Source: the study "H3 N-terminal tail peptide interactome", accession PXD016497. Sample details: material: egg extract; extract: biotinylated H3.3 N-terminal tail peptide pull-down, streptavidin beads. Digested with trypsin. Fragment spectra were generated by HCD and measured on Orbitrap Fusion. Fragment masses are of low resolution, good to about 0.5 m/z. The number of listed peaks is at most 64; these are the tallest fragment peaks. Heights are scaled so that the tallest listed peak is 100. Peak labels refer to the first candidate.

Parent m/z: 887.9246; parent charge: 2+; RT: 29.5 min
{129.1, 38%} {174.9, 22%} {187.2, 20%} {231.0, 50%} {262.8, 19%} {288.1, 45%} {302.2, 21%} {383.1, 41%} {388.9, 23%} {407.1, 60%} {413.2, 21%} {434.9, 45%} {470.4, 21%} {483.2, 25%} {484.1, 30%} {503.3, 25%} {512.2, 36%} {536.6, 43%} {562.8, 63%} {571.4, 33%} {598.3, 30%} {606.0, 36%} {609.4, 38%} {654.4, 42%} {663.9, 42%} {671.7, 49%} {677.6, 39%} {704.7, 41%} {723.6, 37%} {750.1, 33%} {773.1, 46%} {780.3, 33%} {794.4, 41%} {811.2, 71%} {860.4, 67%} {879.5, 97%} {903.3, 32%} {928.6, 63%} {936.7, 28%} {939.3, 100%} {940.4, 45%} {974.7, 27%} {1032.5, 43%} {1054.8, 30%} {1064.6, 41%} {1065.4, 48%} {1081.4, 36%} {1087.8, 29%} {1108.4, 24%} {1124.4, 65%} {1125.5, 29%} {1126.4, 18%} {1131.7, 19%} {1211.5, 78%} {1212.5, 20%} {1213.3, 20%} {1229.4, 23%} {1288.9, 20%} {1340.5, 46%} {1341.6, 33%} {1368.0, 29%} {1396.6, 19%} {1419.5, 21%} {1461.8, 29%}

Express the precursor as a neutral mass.
Evaluating 2 × (m/z − 1.00728) gives 1773.835 Da.

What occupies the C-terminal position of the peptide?
Arginine (R).

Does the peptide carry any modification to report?
No, none to report.

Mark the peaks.
174.9 = y1, 811.2 = y6, 939.3 = y7, 470.4 = y7 2+, 1124.4 = y9, 562.8 = y9 2+, 1211.5 = y10, 1340.5 = y11, 773.1 = y13 2+, 231.0 = b2, 288.1 = b3, 434.9 = b4, 940.4 = y7 isotope, 1125.5 = y9 isotope, 1212.5 = y10 isotope, 1341.6 = y11 isotope

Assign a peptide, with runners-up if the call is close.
{"TEGFESGKQPNYYVR": "99%"}

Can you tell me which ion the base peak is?
The peak at m/z 939.3 is y7: the last 7 residues (QPNYYVR), charge 1+.

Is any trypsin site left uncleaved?
missed=1; after K8.

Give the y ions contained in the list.
y1, y6, y7, y9, y10, y11 and y13.

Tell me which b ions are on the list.
b2, b3 and b4.